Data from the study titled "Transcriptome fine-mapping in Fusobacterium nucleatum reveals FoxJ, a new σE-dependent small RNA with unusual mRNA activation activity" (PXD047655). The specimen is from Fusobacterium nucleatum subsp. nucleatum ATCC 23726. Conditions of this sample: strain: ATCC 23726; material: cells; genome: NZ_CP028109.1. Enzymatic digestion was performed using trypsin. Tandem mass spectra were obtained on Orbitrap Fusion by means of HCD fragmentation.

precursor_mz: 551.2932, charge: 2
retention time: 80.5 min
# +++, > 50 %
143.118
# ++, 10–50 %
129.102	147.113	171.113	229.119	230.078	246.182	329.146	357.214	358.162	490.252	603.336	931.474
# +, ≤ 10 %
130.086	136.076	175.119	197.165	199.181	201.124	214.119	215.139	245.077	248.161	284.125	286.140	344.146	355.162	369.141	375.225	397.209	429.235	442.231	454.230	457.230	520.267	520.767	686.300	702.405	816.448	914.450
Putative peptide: GIDNVLDEVK (confidence 0.99)
Elemental formula: C47H80N12O18
Precursor mass error: +0.4 ppm
Matched intensity: 85%
Bonds covered: 8 of 9
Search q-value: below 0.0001
Taxon: Fusobacterium nucleatum
Marked peaks:
147.113 y1+
246.182 y2+
375.225 y3+
490.252 y4+
603.336 y5+
702.405 y6+
816.448 y7+
931.474 y8+
171.113 b2+
286.140 b3+
129.102 y1-H2O+
130.086 y1-NH3+
357.214 y3-H2O+
914.450 y8-NH3+
143.118 a2+
201.124 int ID-CO
214.119 int NV
229.119 int ID
230.078 int DN
245.077 int DE
329.146 int DNV
344.146 int DEV
358.162 int LDE
442.231 int IDNV
457.230 int VLDE